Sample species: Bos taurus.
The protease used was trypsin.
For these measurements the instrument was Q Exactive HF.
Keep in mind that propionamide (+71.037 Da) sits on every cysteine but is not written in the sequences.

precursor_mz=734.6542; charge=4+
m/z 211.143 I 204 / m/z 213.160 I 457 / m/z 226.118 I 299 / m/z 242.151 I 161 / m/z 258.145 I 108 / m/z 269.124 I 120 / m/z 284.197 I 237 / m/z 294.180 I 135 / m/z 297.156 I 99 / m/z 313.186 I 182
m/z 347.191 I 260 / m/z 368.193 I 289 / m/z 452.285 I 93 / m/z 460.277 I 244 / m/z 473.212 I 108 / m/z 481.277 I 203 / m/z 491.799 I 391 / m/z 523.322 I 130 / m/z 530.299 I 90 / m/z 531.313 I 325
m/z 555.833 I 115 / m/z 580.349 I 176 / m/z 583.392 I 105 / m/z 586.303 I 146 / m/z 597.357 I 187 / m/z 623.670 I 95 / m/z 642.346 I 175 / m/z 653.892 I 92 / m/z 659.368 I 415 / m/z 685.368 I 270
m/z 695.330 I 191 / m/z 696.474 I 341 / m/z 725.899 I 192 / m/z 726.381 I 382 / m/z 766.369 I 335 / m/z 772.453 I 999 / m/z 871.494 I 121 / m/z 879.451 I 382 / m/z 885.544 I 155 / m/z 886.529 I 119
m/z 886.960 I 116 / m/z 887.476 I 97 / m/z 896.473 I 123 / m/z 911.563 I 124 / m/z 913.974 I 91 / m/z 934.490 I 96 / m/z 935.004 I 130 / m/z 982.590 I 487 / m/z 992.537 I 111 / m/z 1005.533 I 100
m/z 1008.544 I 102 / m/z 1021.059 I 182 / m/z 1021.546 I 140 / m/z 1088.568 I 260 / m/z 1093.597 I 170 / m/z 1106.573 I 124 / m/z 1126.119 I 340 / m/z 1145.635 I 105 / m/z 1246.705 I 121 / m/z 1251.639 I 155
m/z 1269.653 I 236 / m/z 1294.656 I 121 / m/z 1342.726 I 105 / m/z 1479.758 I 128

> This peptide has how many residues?
Residues: 28.

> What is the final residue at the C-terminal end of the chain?
That is lysine (K).

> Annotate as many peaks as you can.
PL internal at 211.143, b2 at 213.160, LQ internal at 242.151, y2-H2O at 258.145, b3 at 284.197, LQA internal at 313.186, y3 at 347.191, PILQ internal at 452.285, y4 at 460.277, y9²⁺ at 491.799, PILQA internal at 523.322, y5 at 531.313, b6 at 586.303, y6-NH3 at 642.346, y6 at 659.368, b7 at 685.368, y7 at 772.453, y8 at 885.544, y17²⁺ at 913.974, y9 at 982.590, y19²⁺ at 1021.059, y21²⁺ at 1126.119, y11 at 1246.705

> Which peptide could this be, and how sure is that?
  IVAAGCVPLTLGGDHTITYPILQAIAEK, 0.99
Likely also present: RLVTLISQQATLLASNEAFK (3+, m/z 735.08): y2 at 294.180, b5 at 583.392, y6 at 695.330, b6 at 696.474, y7 at 766.369, y8 at 879.451, b8 at 911.563, y9 at 992.537